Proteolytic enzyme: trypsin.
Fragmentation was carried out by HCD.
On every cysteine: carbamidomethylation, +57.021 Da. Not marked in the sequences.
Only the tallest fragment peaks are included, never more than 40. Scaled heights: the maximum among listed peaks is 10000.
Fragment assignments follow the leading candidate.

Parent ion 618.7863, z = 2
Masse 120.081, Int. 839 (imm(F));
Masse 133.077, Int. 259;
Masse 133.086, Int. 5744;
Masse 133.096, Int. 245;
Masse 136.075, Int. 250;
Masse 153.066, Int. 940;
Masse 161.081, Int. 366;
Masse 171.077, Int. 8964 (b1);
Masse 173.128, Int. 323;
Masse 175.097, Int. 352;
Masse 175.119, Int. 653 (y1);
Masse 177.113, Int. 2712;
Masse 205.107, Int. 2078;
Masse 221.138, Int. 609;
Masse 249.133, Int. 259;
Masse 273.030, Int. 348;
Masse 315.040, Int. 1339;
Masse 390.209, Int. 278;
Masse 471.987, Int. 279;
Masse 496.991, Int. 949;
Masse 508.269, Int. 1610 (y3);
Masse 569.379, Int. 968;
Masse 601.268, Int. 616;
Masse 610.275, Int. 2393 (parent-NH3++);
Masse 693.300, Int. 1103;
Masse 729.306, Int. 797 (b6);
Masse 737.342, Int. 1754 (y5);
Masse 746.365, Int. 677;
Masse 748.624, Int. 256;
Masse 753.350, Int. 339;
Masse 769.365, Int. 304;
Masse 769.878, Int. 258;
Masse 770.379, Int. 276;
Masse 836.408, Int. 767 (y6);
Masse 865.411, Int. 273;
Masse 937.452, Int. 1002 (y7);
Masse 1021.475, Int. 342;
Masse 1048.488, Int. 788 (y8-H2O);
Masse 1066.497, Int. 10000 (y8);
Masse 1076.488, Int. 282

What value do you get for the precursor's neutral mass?
Using (m/z − 1.00728) × 2, the mass is 1235.558 Da.

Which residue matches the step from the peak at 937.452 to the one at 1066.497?
The spacing comes out at 129.045. That corresponds to glutamate (E), residue mass 129.043.

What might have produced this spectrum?
1) [Acetyl]-QETVNDFWR (99%)

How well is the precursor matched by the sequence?
Error +0.8 ppm vs. calculated m/z 618.7858.

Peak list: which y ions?
y1, y3, y5, y6, y7 and y8.